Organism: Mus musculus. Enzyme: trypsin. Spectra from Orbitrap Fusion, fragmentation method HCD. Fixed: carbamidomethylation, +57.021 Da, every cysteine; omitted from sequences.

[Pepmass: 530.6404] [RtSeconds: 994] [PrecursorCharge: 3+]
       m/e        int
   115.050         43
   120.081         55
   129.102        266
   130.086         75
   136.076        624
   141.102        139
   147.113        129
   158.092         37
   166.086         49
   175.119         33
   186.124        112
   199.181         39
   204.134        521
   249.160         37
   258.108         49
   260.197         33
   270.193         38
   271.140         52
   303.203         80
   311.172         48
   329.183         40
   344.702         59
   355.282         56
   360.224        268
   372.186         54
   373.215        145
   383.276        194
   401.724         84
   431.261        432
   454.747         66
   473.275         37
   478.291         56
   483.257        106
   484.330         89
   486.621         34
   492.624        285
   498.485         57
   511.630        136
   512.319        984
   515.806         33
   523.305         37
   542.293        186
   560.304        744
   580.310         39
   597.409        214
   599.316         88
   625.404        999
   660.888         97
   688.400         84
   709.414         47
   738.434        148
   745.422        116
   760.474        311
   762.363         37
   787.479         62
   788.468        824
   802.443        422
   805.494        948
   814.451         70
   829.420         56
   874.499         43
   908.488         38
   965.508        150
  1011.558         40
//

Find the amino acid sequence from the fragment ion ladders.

A precursor at m/z 530.6404 with charge 3+ means a neutral mass of 1588.899 Da.

In the y series, reading runs from the C-terminus and begins at water plus a proton (19.018):
y1 147.113: +128.095 = K
y2 204.134: +57.021 = G
y3 303.203: +99.069 = V
y4 360.224: +57.021 = G
y5 431.261: +71.037 = A
y6 560.304: +129.043 = E
y ion 802.443: +242.139 = a gap that may be E + L/I, or K + N (this step gives no order)
y ion 965.508: +163.065 = Y
From the final y ion to the whole peptide (MH+): 624.40 = a stretch of undetermined residues

b-ion series, N-terminus onward, starting at 1.007 (a proton):
b2 270.193: +269.186 = a gap that may be L/I + R (this step gives no order)
b3 383.276: +113.083 = L/I
b4 512.319: +129.043 = E
b5 625.404: +113.085 = L/I
b6 788.468: +163.064 = Y

Result: <gap 269.186>LELY<gap 242.139>EAGVGK, incomplete where a mass is shown. L is written for L/I.

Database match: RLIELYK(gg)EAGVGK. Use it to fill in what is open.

- RL: calculated 269.185, observed 269.186
- K(gg): calculated 242.138, observed 242.139
Its calculated mass is 1588.894 Da, and the precursor gives 1588.899.

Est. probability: 99%
Annotated peaks: y1 at 147.113, y2 at 204.134, y3 at 303.203, y4 at 360.224, y5 at 431.261, y6 at 560.304, y7 at 802.443, y7²⁺ at 401.724, y8 at 965.508, y8²⁺ at 483.257, b2 at 270.193, b3 at 383.276, b4 at 512.319, b5 at 625.404, b6 at 788.468, b7²⁺ at 515.806, y1-H2O at 129.102, y1-NH3 at 130.086, y2-H2O at 186.124, y6-H2O at 542.293, a3 at 355.282, a5 at 597.409, a6 at 760.474, internal EAG at 258.108, internal K(gg)E at 372.186, immonium Y at 136.076